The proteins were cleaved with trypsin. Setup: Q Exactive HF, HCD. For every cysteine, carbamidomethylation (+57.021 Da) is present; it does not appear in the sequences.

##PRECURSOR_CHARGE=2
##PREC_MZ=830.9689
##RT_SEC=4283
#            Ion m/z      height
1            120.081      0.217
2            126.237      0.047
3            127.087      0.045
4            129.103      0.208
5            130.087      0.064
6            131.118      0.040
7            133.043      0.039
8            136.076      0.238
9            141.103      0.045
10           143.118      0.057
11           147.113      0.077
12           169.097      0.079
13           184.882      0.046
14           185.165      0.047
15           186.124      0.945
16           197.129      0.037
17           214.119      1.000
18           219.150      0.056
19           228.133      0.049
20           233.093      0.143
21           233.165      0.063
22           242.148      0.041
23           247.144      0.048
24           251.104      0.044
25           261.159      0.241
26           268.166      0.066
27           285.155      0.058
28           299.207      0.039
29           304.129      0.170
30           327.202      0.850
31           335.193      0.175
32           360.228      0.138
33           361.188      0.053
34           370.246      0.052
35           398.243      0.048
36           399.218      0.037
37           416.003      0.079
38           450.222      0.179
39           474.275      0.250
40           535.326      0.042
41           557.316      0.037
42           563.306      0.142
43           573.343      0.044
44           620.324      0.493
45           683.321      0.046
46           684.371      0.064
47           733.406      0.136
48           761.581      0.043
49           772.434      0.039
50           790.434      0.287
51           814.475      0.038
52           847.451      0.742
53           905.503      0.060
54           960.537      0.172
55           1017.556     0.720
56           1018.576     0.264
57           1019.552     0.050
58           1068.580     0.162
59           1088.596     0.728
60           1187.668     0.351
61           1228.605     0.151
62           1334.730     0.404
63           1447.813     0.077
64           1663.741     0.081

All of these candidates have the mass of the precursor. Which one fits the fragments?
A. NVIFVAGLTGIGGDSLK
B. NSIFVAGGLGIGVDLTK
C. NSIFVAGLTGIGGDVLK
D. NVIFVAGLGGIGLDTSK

D fits best.

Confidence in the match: very strong, 99%
Identified fragments:
* 120.081 = immonium F
* 129.103 = y1-H2O
* 130.087 = y1-NH3
* 147.113 = y1
* 186.124 = a2
* 214.119 = b2
* 219.150 = int. FV-CO
* 228.133 = int. VAG
* 233.165 = int. IF-CO
* 242.148 = int. AGL
* 247.144 = int. FV
* 261.159 = int. IF
* 285.155 = int. GLGG
* 299.207 = a3
* 327.202 = b3
* 335.193 = y3
* 360.228 = int. VIF
* 450.222 = y4
* 474.275 = b4
* 563.306 = y5
* 573.343 = b5
* 620.324 = y6
* 684.371 = b7-NH3
* 733.406 = y7
* 790.434 = y8
* 814.475 = b8
* 847.451 = y9
* 960.537 = y10
* 1017.556 = y11
* 1088.596 = y12
* 1187.668 = y13
* 1334.730 = y14
* 1447.813 = y15